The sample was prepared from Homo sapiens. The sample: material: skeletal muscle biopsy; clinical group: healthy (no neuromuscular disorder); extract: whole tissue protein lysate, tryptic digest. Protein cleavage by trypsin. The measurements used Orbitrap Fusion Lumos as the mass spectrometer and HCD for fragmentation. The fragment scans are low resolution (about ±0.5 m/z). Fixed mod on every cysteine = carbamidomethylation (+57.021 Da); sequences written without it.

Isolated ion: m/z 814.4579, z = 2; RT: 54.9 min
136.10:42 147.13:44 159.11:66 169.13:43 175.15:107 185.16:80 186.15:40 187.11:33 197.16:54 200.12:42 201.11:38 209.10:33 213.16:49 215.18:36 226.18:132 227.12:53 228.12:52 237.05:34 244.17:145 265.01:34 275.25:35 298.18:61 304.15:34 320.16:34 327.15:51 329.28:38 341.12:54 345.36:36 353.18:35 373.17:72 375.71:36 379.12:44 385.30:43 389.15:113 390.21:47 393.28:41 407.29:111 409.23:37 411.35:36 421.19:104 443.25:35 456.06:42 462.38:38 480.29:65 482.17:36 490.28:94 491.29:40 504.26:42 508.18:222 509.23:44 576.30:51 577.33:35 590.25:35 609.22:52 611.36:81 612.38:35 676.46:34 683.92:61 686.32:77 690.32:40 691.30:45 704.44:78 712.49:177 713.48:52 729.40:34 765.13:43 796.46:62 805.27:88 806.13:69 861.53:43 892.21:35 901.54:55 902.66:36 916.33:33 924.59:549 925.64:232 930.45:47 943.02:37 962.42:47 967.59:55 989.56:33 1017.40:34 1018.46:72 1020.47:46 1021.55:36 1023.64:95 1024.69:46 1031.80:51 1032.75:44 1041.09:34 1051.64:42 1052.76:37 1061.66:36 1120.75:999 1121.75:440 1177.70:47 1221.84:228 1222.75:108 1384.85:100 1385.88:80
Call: DKYTPVPDTPILIR
Est. probability: 0.99
PTMs: none; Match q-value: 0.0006; Order taken from the database: D1-K2, P7-D8, P10-I13
Assignments:
175.15,y(1) +R
611.36,y(5)
712.49,y(6) +T
924.59,y(8) +PD
1023.64,y(9) +V
1120.75,y(10) +P
1221.84,y(11) +T
1384.85,y(12) +Y
244.17,b(2) +DK
407.29,b(3) +Y
508.18,b(4) +T
704.44,b(6) +PV
226.18,b(2)-H2O
389.15,b(3)-H2O
490.28,b(4)-H2O
686.32,b(6)-H2O
480.29,a(4)
676.46,a(6)
989.56,a(9)
805.27,precursor-H2O^2
136.10,immonium Y
509.23,b(4) iso1
612.38,y(5) iso1
713.48,y(6) iso1
925.64,y(8) iso1
1024.69,y(9) iso1
1121.75,y(10) iso1
1222.75,y(11) iso1
1385.88,y(12) iso1